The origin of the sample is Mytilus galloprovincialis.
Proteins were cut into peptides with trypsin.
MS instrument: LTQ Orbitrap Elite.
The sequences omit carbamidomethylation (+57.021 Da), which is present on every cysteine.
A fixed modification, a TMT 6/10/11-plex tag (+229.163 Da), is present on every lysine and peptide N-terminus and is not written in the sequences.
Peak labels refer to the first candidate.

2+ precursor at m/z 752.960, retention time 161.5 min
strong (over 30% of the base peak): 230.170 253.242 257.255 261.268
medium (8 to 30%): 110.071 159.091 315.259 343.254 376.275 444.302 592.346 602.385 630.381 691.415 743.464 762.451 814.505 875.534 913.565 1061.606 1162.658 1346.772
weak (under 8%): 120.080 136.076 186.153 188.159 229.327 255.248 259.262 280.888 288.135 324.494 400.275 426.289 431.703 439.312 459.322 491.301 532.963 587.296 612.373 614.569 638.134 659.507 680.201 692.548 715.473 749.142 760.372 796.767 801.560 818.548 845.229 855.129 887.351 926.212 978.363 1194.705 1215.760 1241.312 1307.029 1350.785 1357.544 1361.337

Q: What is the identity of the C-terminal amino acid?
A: Lysine (K)

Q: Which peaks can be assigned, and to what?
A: 376.275 (y1), 491.301 (y2), 592.346 (y3), 691.415 (y4), 762.451 (y5), 875.534 (y6), 1061.606 (y7), 1162.658 (y8), 343.254 (b1), 444.302 (b2), 630.381 (b3), 743.464 (b4), 814.505 (b5), 913.565 (b6), 426.289 (b2-H2O), 612.373 (b3-H2O), 315.259 (a1), 602.385 (a3), 159.091 (imm W), 230.170 (cleaved tag)

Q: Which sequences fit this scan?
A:
1. ITWLAVTDK, very strong

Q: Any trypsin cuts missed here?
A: Zero.

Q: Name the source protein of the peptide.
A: glutamate--tRNA ligase (MGAL_10B036714, A0A8B6CIW3), residues 597 to 605 (other genes whose proteins hold it: 1).

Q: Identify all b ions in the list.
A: b1, b2, b3, b4, b5 and b6.

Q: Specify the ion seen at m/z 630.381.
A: That's b3 at m/z 630.381, in other words the first 3 residues (ITW), charge 1+.